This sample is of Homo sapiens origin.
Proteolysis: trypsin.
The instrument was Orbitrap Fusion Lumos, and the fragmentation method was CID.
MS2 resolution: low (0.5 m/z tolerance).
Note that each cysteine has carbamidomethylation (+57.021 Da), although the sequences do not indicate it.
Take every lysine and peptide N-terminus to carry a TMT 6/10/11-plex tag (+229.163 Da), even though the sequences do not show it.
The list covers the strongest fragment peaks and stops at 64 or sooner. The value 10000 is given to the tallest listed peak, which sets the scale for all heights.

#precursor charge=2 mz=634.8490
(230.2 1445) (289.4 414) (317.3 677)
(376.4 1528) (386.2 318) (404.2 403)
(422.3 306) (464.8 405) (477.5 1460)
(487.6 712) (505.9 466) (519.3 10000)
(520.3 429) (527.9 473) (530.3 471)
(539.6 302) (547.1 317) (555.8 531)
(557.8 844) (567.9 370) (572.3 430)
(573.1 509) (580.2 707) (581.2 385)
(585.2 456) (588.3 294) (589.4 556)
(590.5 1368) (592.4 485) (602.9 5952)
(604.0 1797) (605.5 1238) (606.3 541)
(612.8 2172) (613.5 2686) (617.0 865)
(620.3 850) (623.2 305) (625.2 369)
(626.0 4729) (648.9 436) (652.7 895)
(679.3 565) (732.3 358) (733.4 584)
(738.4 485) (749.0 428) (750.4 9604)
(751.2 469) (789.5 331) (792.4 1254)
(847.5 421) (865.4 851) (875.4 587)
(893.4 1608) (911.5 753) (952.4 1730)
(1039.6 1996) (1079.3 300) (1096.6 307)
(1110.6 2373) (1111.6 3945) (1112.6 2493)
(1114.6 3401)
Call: SSDCITK (0.99)
PTMs: only the fixed ones
Elemental formula: C47[13C]8H95N11[15N]2O18S
Calculated mass: 1267.6848 Da
Mass error: -1.1 ppm
Bonds covered: 6 of 6
Protein match: Reticulon-3 (RTN3, O95197)
Species: Homo sapiens
Peak labels: 376.4 y1+, 477.5 y2+, 590.5 y3+, 750.4 y4+, 865.4 y5+, 952.4 y6+, 317.3 b1+, 404.2 b2+, 519.3 b3+, 679.3 b4+, 792.4 b5+, 893.4 b6+, 572.3 y3-H2O+, 732.3 y4-H2O+, 733.4 y4-NH3+, 847.5 y5-H2O+, 386.2 b2-H2O+, 875.4 b6-H2O+, 626.0 precursor-H2O++, 520.3 b3+ isotope